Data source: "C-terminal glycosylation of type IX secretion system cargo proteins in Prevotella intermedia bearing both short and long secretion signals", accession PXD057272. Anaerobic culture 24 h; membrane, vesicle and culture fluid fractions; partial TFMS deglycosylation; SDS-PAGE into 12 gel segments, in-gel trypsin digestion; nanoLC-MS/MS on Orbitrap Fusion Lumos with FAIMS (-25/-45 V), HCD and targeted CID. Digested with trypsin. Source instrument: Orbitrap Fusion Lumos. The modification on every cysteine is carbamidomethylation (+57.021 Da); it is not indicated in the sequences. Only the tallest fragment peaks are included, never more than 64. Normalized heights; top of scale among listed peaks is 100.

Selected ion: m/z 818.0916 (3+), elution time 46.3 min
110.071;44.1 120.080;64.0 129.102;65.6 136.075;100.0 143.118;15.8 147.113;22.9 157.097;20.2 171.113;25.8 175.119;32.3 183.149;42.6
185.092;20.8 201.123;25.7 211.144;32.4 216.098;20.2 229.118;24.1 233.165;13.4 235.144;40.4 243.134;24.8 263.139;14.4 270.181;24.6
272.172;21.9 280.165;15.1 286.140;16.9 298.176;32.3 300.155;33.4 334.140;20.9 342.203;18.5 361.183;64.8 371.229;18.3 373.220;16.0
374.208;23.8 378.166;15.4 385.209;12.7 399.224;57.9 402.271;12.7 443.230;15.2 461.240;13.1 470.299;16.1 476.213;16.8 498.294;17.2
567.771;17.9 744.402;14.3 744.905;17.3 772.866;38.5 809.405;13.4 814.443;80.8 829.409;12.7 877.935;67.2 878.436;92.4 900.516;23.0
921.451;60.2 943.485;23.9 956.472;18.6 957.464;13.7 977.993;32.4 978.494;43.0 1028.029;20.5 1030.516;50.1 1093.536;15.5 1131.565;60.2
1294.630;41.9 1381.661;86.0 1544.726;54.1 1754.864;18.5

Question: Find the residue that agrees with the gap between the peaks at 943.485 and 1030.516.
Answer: The two peaks differ by 87.031; this matches serine (S), residue mass 87.032.

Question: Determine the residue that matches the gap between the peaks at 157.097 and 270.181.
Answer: Taking the difference yields 113.084, in agreement with leucine or isoleucine (L/I), residue mass 113.084.

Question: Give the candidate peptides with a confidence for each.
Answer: VGIEVLSPIYSYTSEPIKN(deam)GER - 99%

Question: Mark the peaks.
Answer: [(136.075, "imm(Y)"), (878.436, "y15^2 13C"), (1381.661, "y12"), (814.443, "y7"), (877.935, "y15^2"), (129.102, "a2"), (361.183, "y3"), (921.451, "y16^2"), (1131.565, "y10"), (399.224, "b4"), (1544.726, "y13"), (1030.516, "y9"), (978.494, "y17^2 13C"), (183.149, "int. PI-CO"), (1294.630, "y11"), (772.866, "y13^2"), (300.155, "int. GIE"), (211.144, "int. PI"), (977.993, "y17^2"), (175.119, "y1"), (298.176, "int. LSP"), (171.113, "int. GI"), (201.123, "int. LS"), (243.134, "int. IE"), (270.181, "b3"), (229.118, "int. EV"), (943.485, "y8"), (374.208, "int. PIY"), (185.092, "int. SP"), (157.097, "b2"), (342.203, "int. IEV"), (1754.864, "y15"), (371.229, "a4"), (498.294, "b5"), (476.213, "y4"), (470.299, "a5"), (143.118, "int. GI-CO"), (280.165, "int. LSP-H2O"), (461.240, "int. SPIY"), (829.409, "y14^2")]

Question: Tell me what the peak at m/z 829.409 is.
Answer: The ion y14^2 gives the peak at m/z 829.409; it corresponds to the last 14 residues (IYSYTSEPIKNGER), charge 2+.

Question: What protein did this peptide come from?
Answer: Uncharacterized protein (CTM46_04825, A0A2D3LJU3), residues 100 to 121; the same sequence is also encoded elsewhere (other genes: 8).